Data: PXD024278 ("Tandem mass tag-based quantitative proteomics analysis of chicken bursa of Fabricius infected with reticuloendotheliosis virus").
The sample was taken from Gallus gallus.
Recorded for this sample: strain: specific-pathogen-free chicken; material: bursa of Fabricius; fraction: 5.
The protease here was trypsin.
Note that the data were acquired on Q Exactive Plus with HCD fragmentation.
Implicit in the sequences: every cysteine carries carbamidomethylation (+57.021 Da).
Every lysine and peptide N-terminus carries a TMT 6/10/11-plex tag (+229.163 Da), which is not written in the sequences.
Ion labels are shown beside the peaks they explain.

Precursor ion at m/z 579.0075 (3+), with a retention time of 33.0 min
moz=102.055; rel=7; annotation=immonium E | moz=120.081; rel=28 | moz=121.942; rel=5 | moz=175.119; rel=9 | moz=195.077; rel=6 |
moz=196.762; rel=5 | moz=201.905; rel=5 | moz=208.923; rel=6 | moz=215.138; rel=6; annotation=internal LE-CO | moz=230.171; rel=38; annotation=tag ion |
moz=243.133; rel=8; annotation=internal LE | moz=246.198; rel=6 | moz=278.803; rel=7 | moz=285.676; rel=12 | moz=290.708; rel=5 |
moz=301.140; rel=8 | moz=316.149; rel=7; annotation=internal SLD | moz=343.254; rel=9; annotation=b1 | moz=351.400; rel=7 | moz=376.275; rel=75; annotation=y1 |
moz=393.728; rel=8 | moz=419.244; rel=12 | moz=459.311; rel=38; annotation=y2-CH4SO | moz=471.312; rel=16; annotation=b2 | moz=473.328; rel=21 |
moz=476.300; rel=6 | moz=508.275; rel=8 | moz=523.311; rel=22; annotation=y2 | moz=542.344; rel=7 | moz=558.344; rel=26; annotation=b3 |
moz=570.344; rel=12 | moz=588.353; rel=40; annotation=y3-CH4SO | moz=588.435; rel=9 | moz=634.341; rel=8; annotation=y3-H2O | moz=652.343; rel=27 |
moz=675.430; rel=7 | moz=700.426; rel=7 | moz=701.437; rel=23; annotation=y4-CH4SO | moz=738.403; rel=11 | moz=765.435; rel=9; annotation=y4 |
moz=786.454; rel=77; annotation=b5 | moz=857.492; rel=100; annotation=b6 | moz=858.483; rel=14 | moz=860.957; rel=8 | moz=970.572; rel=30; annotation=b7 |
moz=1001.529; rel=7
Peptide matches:
  LQSLDALLEM[Oxidation]K	0.99
Elemental formula: C71[13C]8H137N15[15N]2O23S; Bonds covered: 8 of 10; Order not shown by the fragments: L4-D5, L8-E9